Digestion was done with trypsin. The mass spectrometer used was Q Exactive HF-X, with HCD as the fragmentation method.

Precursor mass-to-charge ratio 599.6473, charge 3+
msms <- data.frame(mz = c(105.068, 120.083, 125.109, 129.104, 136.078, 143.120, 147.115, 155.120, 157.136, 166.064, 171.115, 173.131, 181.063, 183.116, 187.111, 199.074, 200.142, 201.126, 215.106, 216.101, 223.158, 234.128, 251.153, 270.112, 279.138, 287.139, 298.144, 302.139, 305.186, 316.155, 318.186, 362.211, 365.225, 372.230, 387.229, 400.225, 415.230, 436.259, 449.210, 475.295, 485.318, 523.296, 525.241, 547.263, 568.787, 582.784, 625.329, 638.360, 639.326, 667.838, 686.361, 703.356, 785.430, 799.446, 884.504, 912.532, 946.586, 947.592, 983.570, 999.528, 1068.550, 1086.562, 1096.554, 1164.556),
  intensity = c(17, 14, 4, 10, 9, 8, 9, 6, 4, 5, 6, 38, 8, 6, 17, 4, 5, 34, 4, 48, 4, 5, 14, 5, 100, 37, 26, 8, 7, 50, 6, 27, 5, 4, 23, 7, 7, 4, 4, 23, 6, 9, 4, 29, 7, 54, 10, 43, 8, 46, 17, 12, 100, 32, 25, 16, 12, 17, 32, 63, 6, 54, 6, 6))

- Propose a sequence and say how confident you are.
  AVFLSHGHEDAIGALPY
Probability correct: 0.99

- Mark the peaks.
  279.14 (y2), 582.78 (b11 2+), 667.84 (b13 2+), 547.26 (b10 2+), 120.08 (Imm-F), 703.36 (b14 2+), 136.08 (Imm-Y), 639.33 (b12 2+), 143.12 (a2), 171.12 (b2), 1164.56 (b11), 318.19 (b3)

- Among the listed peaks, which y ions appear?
  y2.

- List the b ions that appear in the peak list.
  b2, b3, b10, b11, b12, b13 and b14.

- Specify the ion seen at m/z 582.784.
  The peak at m/z 582.784 comes from b11 2+, that is, the first 11 residues (AVFLSHGHEDA), charge 2+.